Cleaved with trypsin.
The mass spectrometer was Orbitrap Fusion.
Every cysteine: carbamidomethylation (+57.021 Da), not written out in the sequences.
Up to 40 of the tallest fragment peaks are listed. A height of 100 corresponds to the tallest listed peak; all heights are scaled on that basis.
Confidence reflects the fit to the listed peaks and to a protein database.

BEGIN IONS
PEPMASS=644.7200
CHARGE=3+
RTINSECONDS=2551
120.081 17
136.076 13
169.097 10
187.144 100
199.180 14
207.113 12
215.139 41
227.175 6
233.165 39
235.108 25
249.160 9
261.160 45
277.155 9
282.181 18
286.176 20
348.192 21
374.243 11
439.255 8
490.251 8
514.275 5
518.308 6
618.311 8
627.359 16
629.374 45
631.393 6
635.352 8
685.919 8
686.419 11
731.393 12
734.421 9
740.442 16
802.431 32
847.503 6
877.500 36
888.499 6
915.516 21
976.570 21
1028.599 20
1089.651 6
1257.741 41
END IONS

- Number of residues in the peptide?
  It contains 17 residues.

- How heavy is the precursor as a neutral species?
  1931.138 Da, which is the difference m/z − 1.00728 multiplied by 3.

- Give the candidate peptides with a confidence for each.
  1. TLAYILPAIVHIINQPR	firm, 99%

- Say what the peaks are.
  a(2) at 187.144; y(11)++ at 629.374; b(2) at 215.139; y(11) at 1257.741; y(7) at 877.500; AY internal at 235.108; LAY internal at 348.192; y(8) at 976.570; b(3) at 286.176; LPA internal at 282.181; y(6) at 740.442; y(5) at 627.359; IL-CO internal at 199.180; imm Y at 136.076; AY-CO internal at 207.113; y(12)++ isotope at 686.419; PA internal at 169.097; YI-CO internal at 249.160; YI internal at 277.155; y(7)++ at 439.255; y(12)++ at 685.919; IL internal at 227.175; PAIVHI internal at 631.393; PAIVH internal at 518.308; y(9) at 1089.651; y(4) at 514.275

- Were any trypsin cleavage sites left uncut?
  There are none.

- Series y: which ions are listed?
  y4, y5, y6, y7, y8, y9, y11 and y12.